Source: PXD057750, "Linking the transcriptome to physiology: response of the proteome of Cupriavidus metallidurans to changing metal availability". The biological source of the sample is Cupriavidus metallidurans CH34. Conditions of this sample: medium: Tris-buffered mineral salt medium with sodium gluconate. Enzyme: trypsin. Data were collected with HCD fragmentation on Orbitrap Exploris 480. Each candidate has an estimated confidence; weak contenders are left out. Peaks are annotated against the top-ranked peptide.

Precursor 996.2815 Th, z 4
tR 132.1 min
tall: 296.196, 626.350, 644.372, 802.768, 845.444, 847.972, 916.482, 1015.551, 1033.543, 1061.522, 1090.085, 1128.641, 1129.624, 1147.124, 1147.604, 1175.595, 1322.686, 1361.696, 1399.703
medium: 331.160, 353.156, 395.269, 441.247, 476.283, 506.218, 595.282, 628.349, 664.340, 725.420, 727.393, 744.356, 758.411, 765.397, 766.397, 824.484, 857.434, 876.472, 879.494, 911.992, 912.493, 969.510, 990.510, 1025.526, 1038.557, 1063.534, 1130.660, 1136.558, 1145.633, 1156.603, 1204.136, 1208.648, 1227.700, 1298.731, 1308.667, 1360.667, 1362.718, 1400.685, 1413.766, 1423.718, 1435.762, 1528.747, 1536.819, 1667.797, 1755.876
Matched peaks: y4 (476.283) | y6 (644.372) | y7 (758.411) | y8 (845.444) | y9 (916.482) | y10 (1015.551) | y11 (1128.641) | y12 (1227.700) | y13 (1298.731) | y14 (1413.766) | b3 (331.160) | b6 (626.350) | b7 (725.420) | b8 (824.484) | b12^2 (628.349) | b17^2 (847.972) | b18^2 (876.472) | b19^2 (911.992) | b20^2 (969.510) | b22^2 (1033.543) | b23^2 (1090.085) | b25^3 (802.768) | int PVV (296.196) | int PASK[Carbamidomethyl] (441.247) | b19^2 iso1 (912.493)
Best candidate: SDKPVVVVGSMRPGTALGADGALNLYDAVLVASNPASK[Carbamidomethyl]GK
ID confidence: fair
Could also be: SDKPVVVVGSMRPGTALGADGALNLYDAVLVASNPASKGK[Carbamidomethyl] - speculative
The peaks do not settle the modification site.
Measured neutral mass: 3981.097 Da